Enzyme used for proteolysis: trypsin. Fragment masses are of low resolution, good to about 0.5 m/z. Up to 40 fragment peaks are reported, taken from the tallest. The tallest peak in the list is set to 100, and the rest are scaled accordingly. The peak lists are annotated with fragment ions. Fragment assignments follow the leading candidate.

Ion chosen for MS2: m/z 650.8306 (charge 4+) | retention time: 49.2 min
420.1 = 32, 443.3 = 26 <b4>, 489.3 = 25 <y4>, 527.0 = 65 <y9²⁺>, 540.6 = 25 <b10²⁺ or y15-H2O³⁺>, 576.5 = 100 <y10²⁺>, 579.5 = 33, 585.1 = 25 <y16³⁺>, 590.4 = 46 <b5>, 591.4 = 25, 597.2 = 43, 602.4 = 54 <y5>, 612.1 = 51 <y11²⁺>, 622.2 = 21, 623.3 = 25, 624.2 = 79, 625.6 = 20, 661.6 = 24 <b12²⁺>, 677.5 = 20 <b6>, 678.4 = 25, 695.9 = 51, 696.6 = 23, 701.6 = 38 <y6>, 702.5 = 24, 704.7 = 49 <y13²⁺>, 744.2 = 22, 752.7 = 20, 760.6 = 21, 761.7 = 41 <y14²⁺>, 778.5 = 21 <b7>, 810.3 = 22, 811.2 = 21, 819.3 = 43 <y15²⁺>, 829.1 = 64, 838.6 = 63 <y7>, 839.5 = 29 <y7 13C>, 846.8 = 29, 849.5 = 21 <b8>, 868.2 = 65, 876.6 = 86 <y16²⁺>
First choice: KSQVFSTADDNQGAVTIHVLQGER
Reliability: almost certain, 99%
Modified residues: none
Chemical formula: C110H178N34O39
Calculated monoisotopic mass: 2599.2990 Da
Explained intensity: 56%
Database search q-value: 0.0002